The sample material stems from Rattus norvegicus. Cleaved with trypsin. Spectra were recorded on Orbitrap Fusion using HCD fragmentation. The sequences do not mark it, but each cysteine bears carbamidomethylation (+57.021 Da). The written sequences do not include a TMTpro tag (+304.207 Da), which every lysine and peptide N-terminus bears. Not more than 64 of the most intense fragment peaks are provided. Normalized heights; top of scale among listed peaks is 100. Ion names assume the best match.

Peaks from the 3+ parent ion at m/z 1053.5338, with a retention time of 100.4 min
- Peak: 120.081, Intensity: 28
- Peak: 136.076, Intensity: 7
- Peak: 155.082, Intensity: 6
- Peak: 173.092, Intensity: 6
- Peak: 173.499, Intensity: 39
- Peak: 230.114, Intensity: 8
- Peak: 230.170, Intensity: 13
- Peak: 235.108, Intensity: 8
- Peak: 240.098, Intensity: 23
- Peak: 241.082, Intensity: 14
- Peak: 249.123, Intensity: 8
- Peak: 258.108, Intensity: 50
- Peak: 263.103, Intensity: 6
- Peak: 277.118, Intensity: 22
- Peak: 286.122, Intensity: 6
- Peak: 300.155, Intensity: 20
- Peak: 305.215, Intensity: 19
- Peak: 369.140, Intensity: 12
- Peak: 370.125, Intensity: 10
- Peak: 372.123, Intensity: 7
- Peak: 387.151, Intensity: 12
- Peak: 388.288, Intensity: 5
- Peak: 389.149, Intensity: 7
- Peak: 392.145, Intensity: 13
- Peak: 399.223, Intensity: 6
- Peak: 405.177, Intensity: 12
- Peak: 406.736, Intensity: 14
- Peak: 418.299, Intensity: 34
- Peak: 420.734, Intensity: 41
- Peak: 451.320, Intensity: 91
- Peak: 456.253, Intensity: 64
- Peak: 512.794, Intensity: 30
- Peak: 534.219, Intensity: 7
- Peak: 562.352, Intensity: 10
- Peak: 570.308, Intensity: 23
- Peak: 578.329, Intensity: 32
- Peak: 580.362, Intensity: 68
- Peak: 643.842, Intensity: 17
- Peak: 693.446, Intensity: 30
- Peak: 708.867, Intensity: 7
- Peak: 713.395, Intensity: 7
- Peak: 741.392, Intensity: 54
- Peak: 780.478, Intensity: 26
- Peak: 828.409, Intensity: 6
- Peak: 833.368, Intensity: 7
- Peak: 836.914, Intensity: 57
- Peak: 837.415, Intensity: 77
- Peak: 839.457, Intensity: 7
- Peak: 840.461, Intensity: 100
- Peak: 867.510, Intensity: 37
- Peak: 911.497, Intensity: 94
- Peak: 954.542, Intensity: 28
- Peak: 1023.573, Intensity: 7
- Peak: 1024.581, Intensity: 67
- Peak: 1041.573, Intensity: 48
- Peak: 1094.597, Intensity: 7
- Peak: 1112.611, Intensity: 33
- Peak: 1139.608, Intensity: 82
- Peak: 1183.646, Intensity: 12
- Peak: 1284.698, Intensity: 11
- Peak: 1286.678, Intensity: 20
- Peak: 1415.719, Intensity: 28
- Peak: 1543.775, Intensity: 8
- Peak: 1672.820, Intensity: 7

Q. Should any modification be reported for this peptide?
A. None to report.

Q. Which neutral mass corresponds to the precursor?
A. With 1.00728 as the proton mass, (m/z − 1.00728) × 3 = 3157.580 Da.

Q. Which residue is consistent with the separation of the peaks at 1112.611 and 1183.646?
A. Spacing 71.035 -> alanine (A), residue mass 71.037.

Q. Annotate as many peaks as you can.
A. y1 +K = 451.320, y2 +E = 580.362, y3 +L = 693.446, y4 +S = 780.478, y5 +S = 867.510, y6 +S = 954.542, y7 +S = 1041.573, y8 +A = 1112.611, y9 +A = 1183.646, y10 +T = 1284.698, b1 +L = 418.299, b2 +C = 578.329, b3 +Y = 741.392, b4 +V = 840.461, b5 +A = 911.497, b6 +L = 1024.581, b7 +D = 1139.608, b8 +F = 1286.678, b9 +E = 1415.719, b10 +Q = 1543.775, b11 +E = 1672.820, y2-H2O = 562.352, y7-H2O = 1023.573, y8-H2O = 1094.597, a3 = 713.395, internal AT-H2O = 155.082, internal AT = 173.092, internal AAS = 230.114, internal DF-CO = 235.108, internal EQ-H2O = 240.098, internal FE-CO = 249.123, internal EQ = 258.108, internal DF = 263.103, internal FE = 277.118, internal ALD = 300.155, internal EQE-H2O = 369.140, internal EQE = 387.151, internal QEM = 389.149, internal DFE = 392.145, internal VALD = 399.223, internal FEQ = 405.177, internal FEQE = 534.219, imm(F) = 120.081, imm(Y) = 136.076, tag ion = 305.215

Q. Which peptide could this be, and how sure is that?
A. LCYVALDFEQEMATAASSSSLEK
Match probability: 0.99

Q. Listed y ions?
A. y1, y2, y3, y4, y5, y6, y7, y8, y9 and y10.

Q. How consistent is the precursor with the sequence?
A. Computed m/z 1053.5342, giving -0.4 ppm error.